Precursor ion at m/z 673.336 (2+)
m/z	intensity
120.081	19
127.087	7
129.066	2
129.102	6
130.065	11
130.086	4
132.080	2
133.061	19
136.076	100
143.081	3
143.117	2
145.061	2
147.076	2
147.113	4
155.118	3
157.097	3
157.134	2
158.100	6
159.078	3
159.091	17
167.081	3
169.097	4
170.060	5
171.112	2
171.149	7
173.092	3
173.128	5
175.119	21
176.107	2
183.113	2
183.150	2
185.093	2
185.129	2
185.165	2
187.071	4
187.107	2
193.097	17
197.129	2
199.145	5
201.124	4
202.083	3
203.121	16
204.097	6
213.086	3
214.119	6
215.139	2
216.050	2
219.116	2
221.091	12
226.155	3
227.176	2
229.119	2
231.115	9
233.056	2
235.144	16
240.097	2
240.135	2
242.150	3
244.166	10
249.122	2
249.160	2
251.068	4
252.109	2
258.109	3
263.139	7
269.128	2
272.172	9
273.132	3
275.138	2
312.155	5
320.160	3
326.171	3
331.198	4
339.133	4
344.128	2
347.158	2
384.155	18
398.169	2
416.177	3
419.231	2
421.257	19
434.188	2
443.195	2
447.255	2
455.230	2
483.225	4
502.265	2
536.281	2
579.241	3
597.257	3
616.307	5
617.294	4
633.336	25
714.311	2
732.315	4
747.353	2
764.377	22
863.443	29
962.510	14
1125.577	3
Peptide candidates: {"GYYVVMPDVFR": "99%"}
Modified residues: none; Molecular formula: C64H92N14O16S; Share of listed intensity explained: 60%; Bond coverage: 8 of 10; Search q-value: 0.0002; Protein match: Dienelactone hydrolase domain-containing protein (PTSG_11848, F2U1G5); Residues: 69-79; Protein's organism: Salpingoeca rosetta; Observed mass: 1344.657 Da; Order not shown by the fragments: G1-Y2, V9-F10
Matched peaks:
120.081 imm(F)
136.076 imm(Y)
171.149 internal VV-CO
175.119 y1+
185.093 internal PD-CO
193.097 a2+
199.145 internal VV
203.121 internal VM-CO
213.086 internal PD
221.091 b2+
231.115 internal VM
235.144 internal YV-CO
263.139 internal YV
312.155 internal PDV
344.128 internal MPD
384.155 b3+
421.257 y3+
443.195 internal VMPD
455.230 a4+
483.225 b4+
536.281 y4+
616.307 y5-NH3+
633.336 y5+
747.353 y6-NH3+
764.377 y6+
863.443 y7+
962.510 y8+
1125.577 y9+

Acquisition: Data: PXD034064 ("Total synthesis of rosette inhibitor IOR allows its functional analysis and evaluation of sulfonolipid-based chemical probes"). Protein digestion was performed with trypsin.